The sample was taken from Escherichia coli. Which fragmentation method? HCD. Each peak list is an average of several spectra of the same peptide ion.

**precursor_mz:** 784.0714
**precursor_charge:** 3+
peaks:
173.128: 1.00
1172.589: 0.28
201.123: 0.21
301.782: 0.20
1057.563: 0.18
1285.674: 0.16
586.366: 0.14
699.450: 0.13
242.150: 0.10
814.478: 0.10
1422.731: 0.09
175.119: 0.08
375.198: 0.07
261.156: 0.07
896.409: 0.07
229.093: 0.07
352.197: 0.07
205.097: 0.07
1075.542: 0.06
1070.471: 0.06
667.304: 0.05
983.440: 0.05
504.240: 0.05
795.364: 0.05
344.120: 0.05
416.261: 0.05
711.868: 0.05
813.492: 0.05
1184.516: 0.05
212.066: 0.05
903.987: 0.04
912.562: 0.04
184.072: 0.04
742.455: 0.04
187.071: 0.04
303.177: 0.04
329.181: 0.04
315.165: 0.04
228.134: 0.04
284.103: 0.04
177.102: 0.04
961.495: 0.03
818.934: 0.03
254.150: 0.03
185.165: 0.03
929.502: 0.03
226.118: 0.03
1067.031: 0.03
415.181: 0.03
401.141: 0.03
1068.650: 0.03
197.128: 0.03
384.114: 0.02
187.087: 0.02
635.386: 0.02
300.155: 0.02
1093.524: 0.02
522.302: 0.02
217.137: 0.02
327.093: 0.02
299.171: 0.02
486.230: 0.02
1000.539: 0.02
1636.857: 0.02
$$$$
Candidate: SINNDGITLHLN[Deamidated]GADDLGLIQR
How sure: 0.99
Mods: deamidation on N12; Molecular formula: C99H164N30O36; Protein: Peptidase B (pepB, P37095); Order not shown by the fragments: S1-I2, G6-I7, T8-L9, G18-L19
Interpreted peaks:
y1: 175.119
y2: 303.177
y3: 416.261
y5: 586.366
y6: 699.450
y7: 814.478
y8: 929.502
y9: 1000.539
y10: 1057.563
y11: 1172.589
y12: 1285.674
y13: 1422.731
y13²⁺: 711.868
y15: 1636.857
y15²⁺: 818.934
y17²⁺: 903.987
y18²⁺: 961.495
y20²⁺: 1075.542
b2: 201.123
b3: 315.165
y20-NH3²⁺: 1067.031
a2: 173.128
int(AD): 187.071
int(IN): 228.134
int(NN): 229.093
int(IQ): 242.150
int(NND): 344.120
int(TLH): 352.197
int(NNDG): 401.141
int(ADDL): 415.181